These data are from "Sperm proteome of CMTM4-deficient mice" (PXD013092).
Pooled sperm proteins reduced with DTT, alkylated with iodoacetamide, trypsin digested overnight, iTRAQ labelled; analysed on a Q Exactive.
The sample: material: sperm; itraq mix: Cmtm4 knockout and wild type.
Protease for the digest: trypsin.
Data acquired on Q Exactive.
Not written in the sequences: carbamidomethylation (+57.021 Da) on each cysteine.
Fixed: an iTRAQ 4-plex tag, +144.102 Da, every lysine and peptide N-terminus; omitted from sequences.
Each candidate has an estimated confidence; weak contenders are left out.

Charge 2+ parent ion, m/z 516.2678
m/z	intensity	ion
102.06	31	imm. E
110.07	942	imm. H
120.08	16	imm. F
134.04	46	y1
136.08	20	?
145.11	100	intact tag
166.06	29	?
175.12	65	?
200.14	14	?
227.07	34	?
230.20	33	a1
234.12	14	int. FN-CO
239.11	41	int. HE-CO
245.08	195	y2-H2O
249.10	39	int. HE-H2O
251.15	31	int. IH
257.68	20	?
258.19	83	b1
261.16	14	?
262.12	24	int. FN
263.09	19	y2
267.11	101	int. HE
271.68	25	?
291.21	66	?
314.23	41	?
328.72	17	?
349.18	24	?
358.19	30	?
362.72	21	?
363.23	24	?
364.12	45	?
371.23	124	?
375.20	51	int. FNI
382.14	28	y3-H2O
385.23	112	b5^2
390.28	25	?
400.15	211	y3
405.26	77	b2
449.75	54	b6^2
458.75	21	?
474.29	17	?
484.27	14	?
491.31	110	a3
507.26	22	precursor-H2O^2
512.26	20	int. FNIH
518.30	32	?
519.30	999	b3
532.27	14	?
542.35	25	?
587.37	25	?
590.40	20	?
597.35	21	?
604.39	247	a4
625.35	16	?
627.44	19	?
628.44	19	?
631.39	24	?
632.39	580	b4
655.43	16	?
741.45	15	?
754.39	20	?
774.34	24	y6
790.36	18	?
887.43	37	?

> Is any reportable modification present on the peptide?
Modifications to report: none.

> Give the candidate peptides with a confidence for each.
LFNIHED 99%